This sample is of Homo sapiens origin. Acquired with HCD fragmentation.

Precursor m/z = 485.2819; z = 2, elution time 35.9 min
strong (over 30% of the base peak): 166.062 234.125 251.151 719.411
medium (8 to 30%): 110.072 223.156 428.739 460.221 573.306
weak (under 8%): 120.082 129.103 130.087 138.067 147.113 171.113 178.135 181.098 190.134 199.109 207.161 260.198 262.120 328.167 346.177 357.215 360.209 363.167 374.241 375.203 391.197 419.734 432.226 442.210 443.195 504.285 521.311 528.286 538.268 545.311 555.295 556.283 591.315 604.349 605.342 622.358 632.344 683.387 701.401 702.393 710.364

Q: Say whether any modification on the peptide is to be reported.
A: None to report.

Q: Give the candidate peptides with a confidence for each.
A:
* IHPTFNLK, 0.99

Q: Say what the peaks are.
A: 110.07 = immonium H, 120.08 = immonium F, 129.10 = y1-H2O, 130.09 = y1-NH3, 147.11 = y1, 171.11 = int. PT-CO, 181.10 = int. PT-H2O, 199.11 = int. PT, 223.16 = a2, 234.13 = int. FN-CO, 251.15 = b2, 260.20 = y2, 262.12 = int. FN, 328.17 = int. PTF-H2O, 346.18 = int. PTF, 357.22 = y3-NH3, 360.21 = y6 2+, 363.17 = int. TFN, 374.24 = y3, 375.20 = int. FNL, 419.73 = y7-H2O 2+, 428.74 = y7 2+, 460.22 = int. PTFN, 504.29 = y4-NH3, 521.31 = y4, 573.31 = int. PTFNL, 604.35 = y5-H2O, 622.36 = y5, 701.40 = y6-H2O, 710.36 = b6, 719.41 = y6

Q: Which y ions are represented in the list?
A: y1, y2, y3, y4, y5, y6 and y7.

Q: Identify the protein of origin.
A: E3 ubiquitin-protein ligase RNF135 (RNF135, Q8IUD6), residues 259 to 266.